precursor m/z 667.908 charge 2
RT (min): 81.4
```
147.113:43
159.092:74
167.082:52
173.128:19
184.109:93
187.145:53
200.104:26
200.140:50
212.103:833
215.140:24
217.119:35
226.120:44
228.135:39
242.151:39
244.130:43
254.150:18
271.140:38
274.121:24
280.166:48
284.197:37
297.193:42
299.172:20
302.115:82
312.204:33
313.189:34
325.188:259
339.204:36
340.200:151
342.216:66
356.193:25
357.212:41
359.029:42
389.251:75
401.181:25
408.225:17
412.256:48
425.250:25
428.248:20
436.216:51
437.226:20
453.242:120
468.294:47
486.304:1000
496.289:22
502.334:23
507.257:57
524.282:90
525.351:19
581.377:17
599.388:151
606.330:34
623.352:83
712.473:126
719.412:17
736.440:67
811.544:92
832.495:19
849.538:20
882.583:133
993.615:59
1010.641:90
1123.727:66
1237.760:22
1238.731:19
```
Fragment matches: 147.113 y1; 184.109 a2; 200.104 int(QA); 200.140 int(NI-CO); 212.103 b2; 228.135 int(NI); 242.151 int(IQ); 284.197 int(AVL); 297.193 a3; 299.172 int(QAV); 312.204 int(PK(+114.04)-CO); 313.189 int(IQA); 325.188 b3; 340.200 int(PK(+114.04)); 356.193 int(NIQ); 389.251 y2; 412.256 int(IQAV); 425.250 a4; 436.216 b4-NH3; 453.242 b4; 468.294 y3-H2O; 486.304 y3; 496.289 a5; 507.257 b5-NH3; 524.282 b5; 581.377 y4-H2O; 599.388 y4; 606.330 b6-NH3; 623.352 b6; 712.473 y5; 719.412 b7-NH3; 736.440 b7; 811.544 y6; 832.495 b8-NH3; 882.583 y7; 993.615 y8-NH3; 1010.641 y8; 1123.727 y9; 1237.760 y10
Leading candidate: PNIQAVLLPK(+114.04)K [good, 85%]
Formula: C61H107N17O16 | Calculated mass: 1333.8082 Da | Cleavage: one end was not made by the enzyme | Residues the ladder does not order: none

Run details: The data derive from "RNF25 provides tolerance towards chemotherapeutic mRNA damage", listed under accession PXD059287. The analysed material came from Homo sapiens. Experimental condition: strain: HAP1; material: cells; dose: 5 µM; time: 4 hours; extract: diGly (ubiquitin remnant) peptide enrichment. The digest was prepared with trypsin. Instrument: Q Exactive Plus, HCD.